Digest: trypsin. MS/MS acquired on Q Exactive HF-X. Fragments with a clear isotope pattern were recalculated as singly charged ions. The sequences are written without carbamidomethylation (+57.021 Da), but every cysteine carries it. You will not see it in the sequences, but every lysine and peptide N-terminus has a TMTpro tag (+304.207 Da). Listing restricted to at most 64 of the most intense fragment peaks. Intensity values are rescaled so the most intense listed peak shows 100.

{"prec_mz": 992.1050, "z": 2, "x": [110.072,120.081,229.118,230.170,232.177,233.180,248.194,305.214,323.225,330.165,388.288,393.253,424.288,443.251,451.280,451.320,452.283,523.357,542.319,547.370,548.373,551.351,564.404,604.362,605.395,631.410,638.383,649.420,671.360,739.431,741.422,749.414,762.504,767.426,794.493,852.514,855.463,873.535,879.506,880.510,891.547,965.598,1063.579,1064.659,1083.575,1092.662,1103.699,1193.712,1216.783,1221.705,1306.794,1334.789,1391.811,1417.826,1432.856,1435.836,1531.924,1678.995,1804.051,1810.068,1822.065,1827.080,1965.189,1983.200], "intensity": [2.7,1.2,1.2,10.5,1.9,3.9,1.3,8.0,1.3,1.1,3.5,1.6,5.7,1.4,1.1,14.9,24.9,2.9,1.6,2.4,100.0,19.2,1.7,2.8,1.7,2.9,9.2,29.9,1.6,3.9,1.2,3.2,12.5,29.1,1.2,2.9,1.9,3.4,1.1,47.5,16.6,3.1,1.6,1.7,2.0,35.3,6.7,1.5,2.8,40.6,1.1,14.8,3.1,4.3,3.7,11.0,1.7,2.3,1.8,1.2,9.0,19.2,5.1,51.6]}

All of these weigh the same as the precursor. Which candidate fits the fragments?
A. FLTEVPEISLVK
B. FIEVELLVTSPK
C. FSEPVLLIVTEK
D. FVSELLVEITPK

Choice D (FVSELLVEITPK). Match counts for b and y ions: 3 for A, 5 for B, 3 for C and 18 for D.

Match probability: 99%
Assigned peaks:
120.081	F immonium
229.118	int(VE)
305.214	intact tag
330.165	int(SEL)
424.288	a1
443.251	int(SELL)
451.320	y1
452.283	b1
523.357	a2
548.373	y2
551.351	b2
631.410	y3-H2O
638.383	b3
649.420	y3
739.431	a4
749.414	b4-H2O
762.504	y4
767.426	b4
852.514	a5
873.535	y5-H2O
880.510	b5
891.547	y5
1092.662	b7
1103.699	y7
1193.712	a8
1216.783	y8
1221.705	b8
1306.794	a9
1334.789	b9
1417.826	b10-H2O
1432.856	y10
1435.836	b10
1531.924	y11
1983.200	p